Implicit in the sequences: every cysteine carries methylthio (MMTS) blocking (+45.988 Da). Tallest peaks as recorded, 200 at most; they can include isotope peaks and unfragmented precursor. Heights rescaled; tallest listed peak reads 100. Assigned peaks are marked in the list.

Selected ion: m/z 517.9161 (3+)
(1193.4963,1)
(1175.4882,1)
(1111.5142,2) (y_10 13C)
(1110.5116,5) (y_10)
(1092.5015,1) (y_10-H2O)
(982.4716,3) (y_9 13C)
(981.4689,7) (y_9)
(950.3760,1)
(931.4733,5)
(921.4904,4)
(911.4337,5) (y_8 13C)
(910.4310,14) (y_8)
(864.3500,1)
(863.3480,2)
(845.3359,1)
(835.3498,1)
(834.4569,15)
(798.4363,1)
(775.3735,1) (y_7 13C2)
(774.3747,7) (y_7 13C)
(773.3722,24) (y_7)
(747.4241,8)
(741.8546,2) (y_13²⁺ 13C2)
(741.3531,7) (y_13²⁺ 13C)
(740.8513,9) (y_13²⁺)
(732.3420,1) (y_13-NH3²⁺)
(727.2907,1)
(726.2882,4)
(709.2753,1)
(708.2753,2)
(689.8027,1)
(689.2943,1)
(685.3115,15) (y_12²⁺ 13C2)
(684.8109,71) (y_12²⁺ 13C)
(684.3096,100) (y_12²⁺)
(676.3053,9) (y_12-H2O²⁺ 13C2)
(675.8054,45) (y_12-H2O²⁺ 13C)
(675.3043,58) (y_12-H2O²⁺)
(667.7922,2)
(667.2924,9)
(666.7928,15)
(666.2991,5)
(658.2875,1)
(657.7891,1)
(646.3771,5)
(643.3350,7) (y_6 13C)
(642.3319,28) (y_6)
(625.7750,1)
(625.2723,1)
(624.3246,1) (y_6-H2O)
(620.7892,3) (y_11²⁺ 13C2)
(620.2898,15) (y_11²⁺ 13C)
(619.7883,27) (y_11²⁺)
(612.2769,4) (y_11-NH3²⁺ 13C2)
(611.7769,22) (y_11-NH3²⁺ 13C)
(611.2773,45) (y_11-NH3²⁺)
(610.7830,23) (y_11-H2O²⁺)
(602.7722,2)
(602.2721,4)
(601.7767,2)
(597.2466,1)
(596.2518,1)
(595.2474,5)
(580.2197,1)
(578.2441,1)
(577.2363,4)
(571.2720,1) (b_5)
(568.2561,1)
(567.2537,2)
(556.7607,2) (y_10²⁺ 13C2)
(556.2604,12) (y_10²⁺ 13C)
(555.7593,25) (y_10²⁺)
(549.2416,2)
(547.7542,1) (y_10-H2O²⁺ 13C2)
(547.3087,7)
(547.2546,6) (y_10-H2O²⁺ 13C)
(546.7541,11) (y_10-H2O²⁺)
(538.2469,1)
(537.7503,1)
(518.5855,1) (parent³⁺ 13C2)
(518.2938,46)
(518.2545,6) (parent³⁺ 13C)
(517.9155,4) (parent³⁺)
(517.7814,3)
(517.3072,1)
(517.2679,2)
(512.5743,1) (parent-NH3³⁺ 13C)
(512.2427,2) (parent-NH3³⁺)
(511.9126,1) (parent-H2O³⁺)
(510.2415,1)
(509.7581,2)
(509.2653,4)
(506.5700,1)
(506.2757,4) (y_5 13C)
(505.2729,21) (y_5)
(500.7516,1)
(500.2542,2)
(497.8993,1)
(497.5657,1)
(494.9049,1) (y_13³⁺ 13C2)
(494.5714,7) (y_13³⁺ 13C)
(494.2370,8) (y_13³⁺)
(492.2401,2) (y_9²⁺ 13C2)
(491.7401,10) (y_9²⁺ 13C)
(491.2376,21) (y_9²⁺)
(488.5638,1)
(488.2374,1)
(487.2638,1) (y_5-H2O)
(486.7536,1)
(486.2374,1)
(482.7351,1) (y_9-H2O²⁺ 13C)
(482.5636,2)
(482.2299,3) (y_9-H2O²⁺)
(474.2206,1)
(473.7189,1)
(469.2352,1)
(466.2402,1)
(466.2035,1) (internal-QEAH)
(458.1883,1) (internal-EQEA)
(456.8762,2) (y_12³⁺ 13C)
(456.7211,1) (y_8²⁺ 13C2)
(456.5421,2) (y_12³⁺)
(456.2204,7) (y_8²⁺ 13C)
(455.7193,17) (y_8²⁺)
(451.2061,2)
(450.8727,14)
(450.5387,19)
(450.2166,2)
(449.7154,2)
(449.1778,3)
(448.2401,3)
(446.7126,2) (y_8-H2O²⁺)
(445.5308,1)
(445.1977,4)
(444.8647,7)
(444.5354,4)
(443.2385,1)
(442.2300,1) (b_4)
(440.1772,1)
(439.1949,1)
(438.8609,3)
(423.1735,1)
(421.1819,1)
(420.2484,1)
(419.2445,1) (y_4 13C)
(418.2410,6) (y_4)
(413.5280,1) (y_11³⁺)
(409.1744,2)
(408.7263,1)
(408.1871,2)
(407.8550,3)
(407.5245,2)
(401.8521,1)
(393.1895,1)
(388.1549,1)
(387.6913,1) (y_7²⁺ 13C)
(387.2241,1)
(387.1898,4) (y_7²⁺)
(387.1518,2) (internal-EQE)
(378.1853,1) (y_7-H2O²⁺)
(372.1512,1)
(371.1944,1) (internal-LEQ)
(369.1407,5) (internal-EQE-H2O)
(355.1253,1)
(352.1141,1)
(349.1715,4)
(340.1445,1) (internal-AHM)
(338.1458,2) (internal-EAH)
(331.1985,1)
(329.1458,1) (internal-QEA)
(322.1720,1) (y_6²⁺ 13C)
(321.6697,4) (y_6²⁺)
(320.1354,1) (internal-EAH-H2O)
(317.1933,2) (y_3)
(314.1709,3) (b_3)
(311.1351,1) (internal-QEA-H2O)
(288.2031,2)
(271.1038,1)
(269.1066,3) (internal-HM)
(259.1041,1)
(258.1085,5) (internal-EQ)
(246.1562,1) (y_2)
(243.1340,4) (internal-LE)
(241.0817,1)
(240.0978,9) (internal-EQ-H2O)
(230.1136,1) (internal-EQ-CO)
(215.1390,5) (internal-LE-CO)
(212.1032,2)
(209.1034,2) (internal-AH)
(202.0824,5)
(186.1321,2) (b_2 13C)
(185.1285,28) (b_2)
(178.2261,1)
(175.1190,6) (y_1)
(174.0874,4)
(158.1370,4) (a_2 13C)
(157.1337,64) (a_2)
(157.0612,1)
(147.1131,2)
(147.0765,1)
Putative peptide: ALEQEAHMHSTAAR
P(correct): 99%
Molecular formula: C63H102N22O22S; Matched intensity: 75%; Backbone bonds with an ion: 13 of 13; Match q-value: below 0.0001; Precursor neutral mass: 1550.726 Da

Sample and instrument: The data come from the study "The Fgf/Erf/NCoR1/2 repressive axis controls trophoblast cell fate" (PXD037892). This sample is of Mus musculus origin. Sample details: strain: TSGFP trophoblast stem cell line; material: trophoblast stem cells; genotype: Tbl1x-3xFlag overexpression; treatment: PD0325901; dose: 3 µM; extract: anti-FLAG co-immunoprecipitation of nuclear extract, on-bead digest; method: Orbitrap Fusion Lumos. Cleaved with trypsin. The method of fragmentation was HCD.